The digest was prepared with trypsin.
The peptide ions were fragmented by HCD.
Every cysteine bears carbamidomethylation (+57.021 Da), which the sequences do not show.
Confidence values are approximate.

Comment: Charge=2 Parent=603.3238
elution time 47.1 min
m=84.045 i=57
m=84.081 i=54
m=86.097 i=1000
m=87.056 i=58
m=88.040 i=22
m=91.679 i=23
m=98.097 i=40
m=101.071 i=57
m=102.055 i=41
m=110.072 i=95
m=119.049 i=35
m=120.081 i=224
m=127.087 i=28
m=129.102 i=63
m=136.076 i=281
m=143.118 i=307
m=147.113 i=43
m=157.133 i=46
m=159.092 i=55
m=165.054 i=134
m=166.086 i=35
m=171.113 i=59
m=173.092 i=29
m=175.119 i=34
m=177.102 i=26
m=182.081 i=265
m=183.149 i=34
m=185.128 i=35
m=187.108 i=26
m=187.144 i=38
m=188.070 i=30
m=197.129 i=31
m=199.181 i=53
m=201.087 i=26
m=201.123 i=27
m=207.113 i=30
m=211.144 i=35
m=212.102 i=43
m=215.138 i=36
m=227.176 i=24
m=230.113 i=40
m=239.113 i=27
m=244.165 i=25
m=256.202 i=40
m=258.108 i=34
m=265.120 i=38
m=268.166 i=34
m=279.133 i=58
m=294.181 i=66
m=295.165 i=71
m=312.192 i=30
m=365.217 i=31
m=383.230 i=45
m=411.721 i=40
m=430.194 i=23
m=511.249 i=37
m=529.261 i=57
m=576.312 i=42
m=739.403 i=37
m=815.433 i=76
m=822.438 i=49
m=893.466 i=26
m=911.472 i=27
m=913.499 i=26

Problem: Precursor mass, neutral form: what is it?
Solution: 1204.633 Da; that is (m/z − 1.00728) times 2.

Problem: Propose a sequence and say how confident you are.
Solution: {"VAEQTPLTALY": "99%"}

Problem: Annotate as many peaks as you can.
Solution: [(84.045, "imm(E-H2O)"), (86.097, "imm(L/I)"), (101.071, "imm(Q)"), (102.055, "imm(E)"), (136.076, "imm(Y)"), (143.118, "a2+"), (157.133, "internal-AL-CO"), (171.113, "b2+"), (173.092, "internal-TA"), (182.081, "y1+"), (183.149, "internal-PL-CO"), (185.128, "internal-AL"), (187.144, "internal-LT-CO"), (197.129, "internal-LT-H2O"), (201.087, "internal-AE"), (211.144, "internal-PL"), (212.102, "internal-QT-H2O"), (215.138, "internal-LT"), (230.113, "internal-QT"), (258.108, "internal-EQ"), (294.181, "internal-TPL-H2O"), (295.165, "y2+"), (312.192, "internal-TPL"), (383.230, "internal-PLTA"), (430.194, "internal-AEQT"), (511.249, "b5-H2O+"), (529.261, "b5+"), (739.403, "b7+"), (822.438, "b8-H2O+"), (893.466, "b9-H2O+")]

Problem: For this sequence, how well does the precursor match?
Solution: Compared with the calculated m/z (603.3243), the error amounts to -0.8 ppm.

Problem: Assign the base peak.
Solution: The signal at m/z 86.097 is annotated imm(L/I): the immonium ion of leucine or isoleucine.

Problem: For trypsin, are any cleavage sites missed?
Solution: The peptide contains none.

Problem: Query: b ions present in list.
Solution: b2, b5 and b7.